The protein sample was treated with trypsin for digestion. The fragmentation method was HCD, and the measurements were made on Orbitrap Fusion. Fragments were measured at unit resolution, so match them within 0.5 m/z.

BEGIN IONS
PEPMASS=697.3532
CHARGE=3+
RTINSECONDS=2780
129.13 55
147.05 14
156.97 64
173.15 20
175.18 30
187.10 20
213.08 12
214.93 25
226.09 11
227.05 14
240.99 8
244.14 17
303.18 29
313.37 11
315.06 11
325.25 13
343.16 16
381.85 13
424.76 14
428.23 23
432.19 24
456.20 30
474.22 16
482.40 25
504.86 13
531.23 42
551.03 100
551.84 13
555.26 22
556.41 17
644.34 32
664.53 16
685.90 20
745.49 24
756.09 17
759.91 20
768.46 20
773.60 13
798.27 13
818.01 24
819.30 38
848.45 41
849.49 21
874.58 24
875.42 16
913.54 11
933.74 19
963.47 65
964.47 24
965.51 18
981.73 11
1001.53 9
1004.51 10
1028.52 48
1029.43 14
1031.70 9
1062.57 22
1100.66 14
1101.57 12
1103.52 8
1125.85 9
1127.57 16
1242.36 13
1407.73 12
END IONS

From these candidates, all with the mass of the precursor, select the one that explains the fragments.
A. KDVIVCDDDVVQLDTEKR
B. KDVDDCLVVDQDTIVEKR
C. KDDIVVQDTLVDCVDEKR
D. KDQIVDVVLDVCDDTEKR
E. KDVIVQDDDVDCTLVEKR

The answer is E. b and y ions matched to peaks: 13 for A, 12 for B, 11 for C, 10 for D and 25 for E.

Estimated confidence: 99%
Peaks accounted for:
ion	m/z
y1	175.18
b2-H2O	226.09
b2-NH3	227.05
b2	244.14
y2	303.18
b3-H2O	325.25
b3	343.16
y7²⁺	424.76
a4	428.23
y3	432.19
b4	456.20
y8²⁺	482.40
y4	531.23
b5 or b10-H2O²⁺	555.26
y5	644.34
y6	745.49
y13²⁺	768.46
b7	798.27
y14²⁺	818.01
y7	848.45
y7 isotope	849.49
y15²⁺	874.58
b8	913.54
y8	963.47
y8 isotope	964.47
y17²⁺	981.73
b9	1028.52
b9 isotope	1029.43
y9	1062.57
b10	1127.57
y12	1407.73